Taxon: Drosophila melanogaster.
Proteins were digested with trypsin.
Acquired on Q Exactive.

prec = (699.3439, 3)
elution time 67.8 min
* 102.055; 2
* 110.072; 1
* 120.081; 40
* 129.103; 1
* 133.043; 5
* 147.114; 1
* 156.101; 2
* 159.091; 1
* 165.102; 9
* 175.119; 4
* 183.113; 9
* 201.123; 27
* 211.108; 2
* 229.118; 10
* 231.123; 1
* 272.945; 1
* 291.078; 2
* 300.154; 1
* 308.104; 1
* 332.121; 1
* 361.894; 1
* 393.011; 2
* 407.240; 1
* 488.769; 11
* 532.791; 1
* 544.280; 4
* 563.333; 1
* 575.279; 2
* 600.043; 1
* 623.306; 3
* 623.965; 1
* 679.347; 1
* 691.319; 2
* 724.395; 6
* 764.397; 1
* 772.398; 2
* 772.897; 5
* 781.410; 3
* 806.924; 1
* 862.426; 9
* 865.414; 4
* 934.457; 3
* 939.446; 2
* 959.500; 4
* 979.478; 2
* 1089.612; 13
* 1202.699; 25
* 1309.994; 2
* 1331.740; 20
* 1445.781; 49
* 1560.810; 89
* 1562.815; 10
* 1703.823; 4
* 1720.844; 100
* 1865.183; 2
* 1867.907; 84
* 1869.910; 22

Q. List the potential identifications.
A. EVFC[Carbamidomethyl]DNEIIYLRPNTGR (prob. 0.99)

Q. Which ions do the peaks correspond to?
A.
ion	m/z
a1	102.055
immonium F	120.081
immonium C(cam)	133.043
y1	175.119
a2	201.123
b2-H2O	211.108
b2	229.118
FC[Carbamidomethyl] internal	308.104
y7^2	407.240
y8^2	488.769
y5	544.280
y15^3	623.306
y13-NH3^2	772.398
y15^2	934.457
y8-NH3	959.500
y9	1089.612
y10	1202.699
y11	1331.740
y12	1445.781
y13	1560.810
y14-NH3	1703.823
y14	1720.844
y15	1867.907